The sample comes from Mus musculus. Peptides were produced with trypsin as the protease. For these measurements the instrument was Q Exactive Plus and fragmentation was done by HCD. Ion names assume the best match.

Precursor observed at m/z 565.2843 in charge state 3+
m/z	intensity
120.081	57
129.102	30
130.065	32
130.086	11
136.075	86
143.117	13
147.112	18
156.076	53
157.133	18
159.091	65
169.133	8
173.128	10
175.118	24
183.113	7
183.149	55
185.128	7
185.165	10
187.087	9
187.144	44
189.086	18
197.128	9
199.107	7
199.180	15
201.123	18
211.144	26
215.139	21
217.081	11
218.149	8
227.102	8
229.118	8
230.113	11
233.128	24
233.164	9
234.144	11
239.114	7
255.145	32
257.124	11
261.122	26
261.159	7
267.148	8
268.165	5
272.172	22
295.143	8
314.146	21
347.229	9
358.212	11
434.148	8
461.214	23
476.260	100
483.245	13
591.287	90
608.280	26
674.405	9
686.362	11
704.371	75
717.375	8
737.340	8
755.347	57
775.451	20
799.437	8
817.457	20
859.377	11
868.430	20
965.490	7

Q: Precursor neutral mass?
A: Mass (neutral) 1692.831 Da, computed as (m/z − 1.00728) × 3.

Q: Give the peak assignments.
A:
175.118,y1
272.172,y2
476.260,y4
591.287,y5
704.371,y6
817.457,y7
215.139,b2
255.145,y2-NH3
686.362,y6-H2O
197.128,b2-H2O
859.377,b7-H2O
187.144,a2
201.123,internal LD-CO
229.118,internal LD
230.113,internal TQ
434.148,internal C[+57.0215]SW
120.081,imm F
159.091,imm W

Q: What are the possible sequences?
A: TLTQC[+57.0215]SWLLDGFPR
Reliability: 99%
Runners-up: none

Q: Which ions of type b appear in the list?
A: b2.

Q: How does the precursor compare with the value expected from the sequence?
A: +1.0 ppm, based on a calculated m/z of 565.2837.

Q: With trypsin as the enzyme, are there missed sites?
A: No missed cleavages.

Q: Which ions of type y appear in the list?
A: y1, y2, y4, y5, y6 and y7.